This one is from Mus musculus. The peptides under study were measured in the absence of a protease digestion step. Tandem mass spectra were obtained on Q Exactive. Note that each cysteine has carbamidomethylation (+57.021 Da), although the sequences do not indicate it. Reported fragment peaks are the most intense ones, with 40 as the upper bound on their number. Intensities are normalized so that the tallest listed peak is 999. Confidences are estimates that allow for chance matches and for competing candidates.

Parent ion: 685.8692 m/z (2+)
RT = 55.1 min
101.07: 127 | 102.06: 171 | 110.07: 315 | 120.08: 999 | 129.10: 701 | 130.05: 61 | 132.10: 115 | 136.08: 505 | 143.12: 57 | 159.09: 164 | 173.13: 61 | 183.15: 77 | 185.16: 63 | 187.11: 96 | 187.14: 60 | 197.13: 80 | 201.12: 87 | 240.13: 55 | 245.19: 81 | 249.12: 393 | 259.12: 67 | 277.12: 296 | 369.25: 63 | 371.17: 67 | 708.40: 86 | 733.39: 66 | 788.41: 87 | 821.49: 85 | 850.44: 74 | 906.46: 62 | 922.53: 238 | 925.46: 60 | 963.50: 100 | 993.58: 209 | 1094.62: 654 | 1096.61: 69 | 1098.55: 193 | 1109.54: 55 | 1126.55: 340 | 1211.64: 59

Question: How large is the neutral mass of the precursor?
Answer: 1369.724 Da. Working: subtract the proton mass 1.00728 from the m/z, then multiply by 2.

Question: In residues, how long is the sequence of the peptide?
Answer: 12 residues long.

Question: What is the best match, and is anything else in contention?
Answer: FETATLRSGYLL
ID confidence: very strong
Other possibilities: none close

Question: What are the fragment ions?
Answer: 132.10: y1; 245.19: y2; 708.40: y6; 821.49: y7; 922.53: y8; 993.58: y9; 1094.62: y10; 277.12: b2; 906.46: b8; 963.50: b9; 1126.55: b10; 1109.54: b10-NH3; 249.12: a2; 102.06: imm. E; 120.08: imm. F; 136.08: imm. Y

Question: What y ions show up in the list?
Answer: y1, y2, y6, y7, y8, y9 and y10.

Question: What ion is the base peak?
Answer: m/z 120.08, ion imm. F, the immonium ion of phenylalanine.